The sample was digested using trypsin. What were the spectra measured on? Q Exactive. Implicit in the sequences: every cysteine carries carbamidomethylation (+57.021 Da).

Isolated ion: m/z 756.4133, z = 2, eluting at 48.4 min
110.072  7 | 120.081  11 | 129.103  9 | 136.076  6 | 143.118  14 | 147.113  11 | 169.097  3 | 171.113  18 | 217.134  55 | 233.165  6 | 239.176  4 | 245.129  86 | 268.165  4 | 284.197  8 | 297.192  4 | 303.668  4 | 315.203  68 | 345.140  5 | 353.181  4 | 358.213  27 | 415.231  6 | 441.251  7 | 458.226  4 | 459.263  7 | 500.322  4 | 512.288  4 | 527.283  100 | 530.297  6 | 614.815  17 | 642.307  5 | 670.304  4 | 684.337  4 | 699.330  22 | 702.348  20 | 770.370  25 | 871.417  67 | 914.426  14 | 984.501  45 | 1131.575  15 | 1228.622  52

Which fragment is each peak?
120.08 imm. F | 129.10 y1-H2O | 143.12 a2 | 147.11 y1 | 169.10 internal PA | 171.11 b2 | 217.13 internal PF-CO | 245.13 internal PF | 284.20 b3 | 297.19 y3-H2O | 315.20 y3 | 345.14 internal TAGD | 358.21 internal IPF | 459.26 internal PFIT | 527.28 y5 | 530.30 internal PFITA | 614.82 y12(2+) | 642.31 y6 | 699.33 y7 | 770.37 y8 | 871.42 y9 | 984.50 y10 | 1131.58 y11 | 1228.62 y12

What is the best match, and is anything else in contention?
GLIPFITAGDPDPAK
ID confidence: firm

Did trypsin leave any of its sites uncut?
None were missed.

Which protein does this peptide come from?
Tryptophan synthase alpha chain (trpA, A0A2S8IV07, Burkholderia cepacia), residues 18 to 32; number of other genes with the same peptide: 1.

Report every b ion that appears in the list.
b2 and b3.